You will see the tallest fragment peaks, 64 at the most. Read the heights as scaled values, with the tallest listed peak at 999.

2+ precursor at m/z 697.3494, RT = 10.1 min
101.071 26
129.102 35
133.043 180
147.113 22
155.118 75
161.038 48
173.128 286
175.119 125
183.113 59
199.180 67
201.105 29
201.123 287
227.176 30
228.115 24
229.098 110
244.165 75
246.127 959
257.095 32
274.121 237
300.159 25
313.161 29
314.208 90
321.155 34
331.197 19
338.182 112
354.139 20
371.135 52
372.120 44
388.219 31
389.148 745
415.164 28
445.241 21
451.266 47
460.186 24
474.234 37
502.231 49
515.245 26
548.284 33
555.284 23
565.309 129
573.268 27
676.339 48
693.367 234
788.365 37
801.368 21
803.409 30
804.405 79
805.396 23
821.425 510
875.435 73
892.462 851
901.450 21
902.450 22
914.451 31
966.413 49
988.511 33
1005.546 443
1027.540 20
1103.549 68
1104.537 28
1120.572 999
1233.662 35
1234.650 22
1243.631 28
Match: C[Carbamidomethyl]LDLAQQNLYR [good] / C[Carbamidomethyl]LDIAQQNLYR [speculative]
Elemental formula: C59H96N18O19S | Calculated mass: 1392.6820 Da | Precursor mass error: +1.6 ppm | Explained intensity: 77% | Bonds covered: 10 of 10 | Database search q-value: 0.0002 | Residues whose order the peaks leave open: none
What each peak is for the first candidate:
* 1120.57 = y9
* 246.13 = a2
* 892.46 = y7
* 389.15 = b3
* 821.43 = y6
* 1005.55 = y8
* 274.12 = b2
* 693.37 = y5
* 133.04 = a1
* 565.31 = y4
* 175.12 = y1
* 338.18 = y2
* 804.41 = y6-NH3
* 875.44 = y7-NH3
* 1103.55 = y9-NH3
* 371.14 = b3-H2O
* 502.23 = b4
* 676.34 = y5-NH3
* 451.27 = y3
* 474.23 = a4
* 1233.66 = y10
* 321.16 = y2-NH3
* 988.51 = y8-NH3
* 548.28 = y4-NH3
* 573.27 = b5
* 101.07 = Q immonium

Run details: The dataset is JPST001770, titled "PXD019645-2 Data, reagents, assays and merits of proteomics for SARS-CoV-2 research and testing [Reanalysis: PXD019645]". Peptides were generated by digestion with trypsin. The peptides were measured on Orbitrap Fusion Lumos.